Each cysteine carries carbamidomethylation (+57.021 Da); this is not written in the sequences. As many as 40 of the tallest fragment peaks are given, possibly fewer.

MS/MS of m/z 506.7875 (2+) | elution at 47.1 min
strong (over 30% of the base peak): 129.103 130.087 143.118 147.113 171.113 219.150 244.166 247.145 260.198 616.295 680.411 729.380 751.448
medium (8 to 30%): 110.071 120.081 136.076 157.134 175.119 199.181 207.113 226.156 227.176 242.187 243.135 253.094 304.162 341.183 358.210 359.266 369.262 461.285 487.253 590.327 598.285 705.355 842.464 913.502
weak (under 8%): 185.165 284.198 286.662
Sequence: VAIIEENPK - very high
Chemical formula: C45H77N11O15
Theoretical neutral mass: 1011.5601 Da
Error: +0.4 ppm
Explained intensity: 46%
Bond coverage: 8 of 8
Species: Fusobacterium nucleatum
Neutral mass: 1011.560 Da
Peaks accounted for:
m/z 129.103: y1-H2O
m/z 130.087: y1-NH3
m/z 143.118: a2
m/z 147.113: y1
m/z 171.113: b2
m/z 226.156: y2-H2O
m/z 244.166: y2
m/z 284.198: b3
m/z 341.183: y3-NH3
m/z 358.210: y3
m/z 487.253: y4
m/z 598.285: y5-H2O
m/z 616.295: y5
m/z 729.380: y6
m/z 842.464: y7
m/z 913.502: y8

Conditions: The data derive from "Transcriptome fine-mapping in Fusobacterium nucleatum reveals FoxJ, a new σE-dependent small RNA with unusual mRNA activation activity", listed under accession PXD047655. Organism of origin: Fusobacterium nucleatum subsp. nucleatum ATCC 23726. Sample details: strain: ATCC 23726; material: cells; genome: NZ_CP028109.1. Peptides were generated by digestion with trypsin. The spectra come from Orbitrap Fusion, and fragmentation was by HCD.